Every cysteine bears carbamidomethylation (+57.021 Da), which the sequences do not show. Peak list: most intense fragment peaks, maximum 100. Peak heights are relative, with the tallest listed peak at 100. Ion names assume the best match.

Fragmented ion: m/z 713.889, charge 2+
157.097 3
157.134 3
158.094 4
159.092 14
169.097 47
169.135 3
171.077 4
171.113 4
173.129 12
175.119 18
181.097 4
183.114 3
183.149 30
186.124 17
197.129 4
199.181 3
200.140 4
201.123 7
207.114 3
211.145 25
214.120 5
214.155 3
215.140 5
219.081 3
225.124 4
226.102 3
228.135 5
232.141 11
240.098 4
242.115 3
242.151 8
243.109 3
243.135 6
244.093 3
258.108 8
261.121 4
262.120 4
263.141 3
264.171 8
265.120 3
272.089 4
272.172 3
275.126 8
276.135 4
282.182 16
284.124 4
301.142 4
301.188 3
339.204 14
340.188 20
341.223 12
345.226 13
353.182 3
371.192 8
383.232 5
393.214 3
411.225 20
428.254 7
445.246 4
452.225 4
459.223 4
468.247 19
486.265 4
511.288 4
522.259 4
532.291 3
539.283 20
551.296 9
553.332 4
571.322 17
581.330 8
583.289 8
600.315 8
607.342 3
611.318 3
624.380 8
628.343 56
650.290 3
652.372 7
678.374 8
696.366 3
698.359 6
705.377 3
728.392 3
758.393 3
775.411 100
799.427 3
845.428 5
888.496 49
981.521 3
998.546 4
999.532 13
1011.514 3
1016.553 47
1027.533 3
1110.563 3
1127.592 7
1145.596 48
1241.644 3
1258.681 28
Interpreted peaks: 158.094 (y1-NH3), 169.097 (b2), 171.113 (int. IG), 175.119 (y1), 183.149 (int. PL-CO), 211.145 (int. PL), 214.155 (int. QI-CO), 215.140 (int. LE-CO), 225.124 (int. LE-H2O), 232.141 (y2), 240.098 (int. EQ-H2O), 242.151 (int. QI), 243.135 (int. LE), 258.108 (int. EQ), 264.171 (b3-H2O), 282.182 (b3), 284.124 (int. GPE), 340.188 (int. PLE), 345.226 (y3), 353.182 (int. LEQ-H2O), 371.192 (int. LEQ), 383.232 (a4), 393.214 (b4-H2O), 411.225 (b4), 468.247 (int. PLEQ), 511.288 (a5), 522.259 (b5-NH3), 539.283 (b5), 571.322 (y5), 581.330 (int. PLEQI), 611.318 (y6-NH3), 628.343 (y6), 652.372 (b6), 678.374 (y12++), 705.377 (precursor-NH3++), 775.411 (y7), 888.496 (y8), 998.546 (y9-H2O), 999.532 (y9-NH3), 1016.553 (y9), 1127.592 (y10-H2O), 1145.596 (y10), 1241.644 (y11-NH3), 1258.681 (y11)
Best candidate: APLEQIFGPEIGR
Confidence in the match: 99%
Chemical formula: C65H103N17O19
Monoisotopic mass: 1425.7616 Da
Explained intensity: 72%
Bonds covered: 11 of 12
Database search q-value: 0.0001

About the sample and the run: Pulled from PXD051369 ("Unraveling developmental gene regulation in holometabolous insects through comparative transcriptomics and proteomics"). The sample was taken from Bombyx mori. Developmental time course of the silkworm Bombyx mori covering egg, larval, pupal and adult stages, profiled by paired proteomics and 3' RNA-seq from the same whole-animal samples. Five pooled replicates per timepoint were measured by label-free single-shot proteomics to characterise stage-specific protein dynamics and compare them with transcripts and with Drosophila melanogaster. Experimental condition: material: whole animal; time: egg, freshly laid (white); stage: egg. Digestion: trypsin. MS/MS on Orbitrap Exploris 480, fragmentation by HCD.